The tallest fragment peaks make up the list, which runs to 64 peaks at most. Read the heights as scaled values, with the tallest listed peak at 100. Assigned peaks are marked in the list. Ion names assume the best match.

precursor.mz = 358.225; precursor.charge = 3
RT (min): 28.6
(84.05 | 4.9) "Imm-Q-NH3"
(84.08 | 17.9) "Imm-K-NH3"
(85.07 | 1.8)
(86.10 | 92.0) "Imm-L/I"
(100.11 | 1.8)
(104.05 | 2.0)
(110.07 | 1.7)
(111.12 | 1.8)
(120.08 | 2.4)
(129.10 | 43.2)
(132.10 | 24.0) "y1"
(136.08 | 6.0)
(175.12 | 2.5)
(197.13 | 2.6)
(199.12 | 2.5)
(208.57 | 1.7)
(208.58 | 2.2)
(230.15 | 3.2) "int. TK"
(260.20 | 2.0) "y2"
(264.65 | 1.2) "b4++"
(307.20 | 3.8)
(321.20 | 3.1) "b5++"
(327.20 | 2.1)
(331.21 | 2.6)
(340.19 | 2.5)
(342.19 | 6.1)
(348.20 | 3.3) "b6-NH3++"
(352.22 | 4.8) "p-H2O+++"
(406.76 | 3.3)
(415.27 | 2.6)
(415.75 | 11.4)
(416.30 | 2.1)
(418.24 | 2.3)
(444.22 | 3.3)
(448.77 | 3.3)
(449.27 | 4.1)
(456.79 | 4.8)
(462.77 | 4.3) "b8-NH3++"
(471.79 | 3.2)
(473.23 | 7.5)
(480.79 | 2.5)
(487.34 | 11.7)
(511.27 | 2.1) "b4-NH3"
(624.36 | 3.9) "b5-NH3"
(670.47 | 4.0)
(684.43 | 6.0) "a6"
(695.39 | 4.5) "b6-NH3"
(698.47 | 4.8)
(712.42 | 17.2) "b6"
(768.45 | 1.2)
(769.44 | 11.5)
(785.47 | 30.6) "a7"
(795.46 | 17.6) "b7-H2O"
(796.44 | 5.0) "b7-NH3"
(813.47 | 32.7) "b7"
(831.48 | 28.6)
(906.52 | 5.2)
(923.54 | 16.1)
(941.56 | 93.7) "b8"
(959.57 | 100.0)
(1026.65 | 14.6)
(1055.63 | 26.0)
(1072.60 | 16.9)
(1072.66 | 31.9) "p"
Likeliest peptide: RRQSLATKI (prob. 99%)
PTMs: none
Formula: C45H85N17O13
Protein: Unconventional myosin-Ic (MYO1C, O00159)
Location: 733-741

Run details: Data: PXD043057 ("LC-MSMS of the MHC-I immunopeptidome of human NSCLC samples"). Sample: Homo sapiens. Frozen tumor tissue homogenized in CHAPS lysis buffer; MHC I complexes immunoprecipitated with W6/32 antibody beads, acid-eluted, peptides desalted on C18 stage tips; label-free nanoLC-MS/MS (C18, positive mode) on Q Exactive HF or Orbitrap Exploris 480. Experimental condition: material: lung tumor tissue; clinical group: non-small cell lung carcinoma; extract: MHC class I immunoprecipitation (W6/32), eluted peptides. The peptides were not produced by a protease digestion step.